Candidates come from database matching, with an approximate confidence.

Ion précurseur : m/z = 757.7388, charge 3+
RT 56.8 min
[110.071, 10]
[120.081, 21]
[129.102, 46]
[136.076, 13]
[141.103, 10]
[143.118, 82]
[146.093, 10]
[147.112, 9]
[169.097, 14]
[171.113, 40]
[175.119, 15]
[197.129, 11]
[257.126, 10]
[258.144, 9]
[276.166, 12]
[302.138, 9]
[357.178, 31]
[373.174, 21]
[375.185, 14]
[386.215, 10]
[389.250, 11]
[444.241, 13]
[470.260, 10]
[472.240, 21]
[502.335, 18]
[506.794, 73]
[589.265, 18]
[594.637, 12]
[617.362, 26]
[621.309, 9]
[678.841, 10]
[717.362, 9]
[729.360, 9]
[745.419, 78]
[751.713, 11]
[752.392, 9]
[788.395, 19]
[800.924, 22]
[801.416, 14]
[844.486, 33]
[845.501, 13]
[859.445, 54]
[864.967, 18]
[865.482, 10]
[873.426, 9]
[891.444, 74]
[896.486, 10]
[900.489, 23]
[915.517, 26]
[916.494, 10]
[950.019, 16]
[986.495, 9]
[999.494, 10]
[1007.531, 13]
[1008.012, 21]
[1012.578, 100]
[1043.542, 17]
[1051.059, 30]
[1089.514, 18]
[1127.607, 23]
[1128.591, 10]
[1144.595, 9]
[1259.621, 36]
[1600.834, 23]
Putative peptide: GLSDVAKPQFTDPAVQDILTR, 0.99
Calculated monoisotopic mass: 2270.1907 Da
Mass error: +1.7 ppm
Cleavages seen: 19 of 20
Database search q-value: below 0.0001
Order taken from the database: G1-L2
Peak annotations:
175.119	y1
276.166	y2
389.250	y3
502.335	y4
617.362	y5
745.419	y6
844.486	y7
915.517	y8
1012.578	y9
506.794	y9^2+
1127.607	y10
752.392	y13^2+
1600.834	y14
800.924	y14^2+
864.967	y15^2+
900.489	y16^2+
950.019	y17^2+
1007.531	y18^2+
1051.059	y19^2+
171.113	b2
258.144	b3
373.174	b4
472.240	b5
896.486	b9
1043.542	b10
1144.595	b11
1259.621	b12
678.841	b13^2+
621.309	b12-H2O^2+
143.118	a2
141.103	internal PA-CO
169.097	internal PA
357.178	internal QDI
470.260	internal QDIL
589.265	internal PQFTD
120.081	F immonium

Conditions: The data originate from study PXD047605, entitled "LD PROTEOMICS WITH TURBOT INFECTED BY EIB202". The specimen is from Scophthalmus maximus. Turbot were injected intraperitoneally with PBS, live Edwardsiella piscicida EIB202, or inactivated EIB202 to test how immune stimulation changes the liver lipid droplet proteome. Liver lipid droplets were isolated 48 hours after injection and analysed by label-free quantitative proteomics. The sample: material: liver lipid droplets; time: 48 hours post-injection; treatment: PBS injection (control). The proteins underwent trypsin digestion. Mass spectrometer: Q Exactive HF. Fragmentation method: HCD.